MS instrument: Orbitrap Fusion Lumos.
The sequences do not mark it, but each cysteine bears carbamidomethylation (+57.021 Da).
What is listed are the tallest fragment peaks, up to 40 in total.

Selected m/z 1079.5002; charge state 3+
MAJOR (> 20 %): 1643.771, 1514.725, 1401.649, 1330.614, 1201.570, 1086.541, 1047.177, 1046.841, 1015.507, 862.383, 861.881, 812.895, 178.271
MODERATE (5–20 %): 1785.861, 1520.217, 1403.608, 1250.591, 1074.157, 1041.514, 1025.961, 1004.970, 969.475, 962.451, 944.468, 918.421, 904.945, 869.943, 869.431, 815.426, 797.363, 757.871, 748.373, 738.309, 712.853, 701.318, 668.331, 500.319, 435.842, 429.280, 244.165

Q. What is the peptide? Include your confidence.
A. KELS[Phospho]AEKEAQADAAAEIAEDAAEAEDAGKPK (99%)

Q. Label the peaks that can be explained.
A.
244.165	y2
429.280	y4
500.319	y5
712.853	b14-H3PO4^2+
738.309	b6
748.373	b15-H3PO4^2+
757.871	y15^2+
797.363	b15^2+
812.895	b16-H3PO4^2+
815.426	y8
861.881	b16^2+
862.383	b16^2+ isotope
869.431	b17-H3PO4^2+
869.943	b17-H3PO4^2+ isotope
904.945	b18-H3PO4^2+
918.421	b17^2+
944.468	y9
969.475	b19-H3PO4^2+
1015.507	y10
1046.841	prec-H3PO4^3+
1047.177	prec-H3PO4^3+ isotope
1086.541	y11
1201.570	y12
1330.614	y13
1401.649	y14
1514.725	y15
1643.771	y16
1785.861	y18

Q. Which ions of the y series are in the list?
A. y2, y4, y5, y8, y9, y10, y11, y12, y13, y14, y15, y16 and y18.

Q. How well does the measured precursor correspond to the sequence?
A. Computed m/z 1079.4996, giving +0.6 ppm error.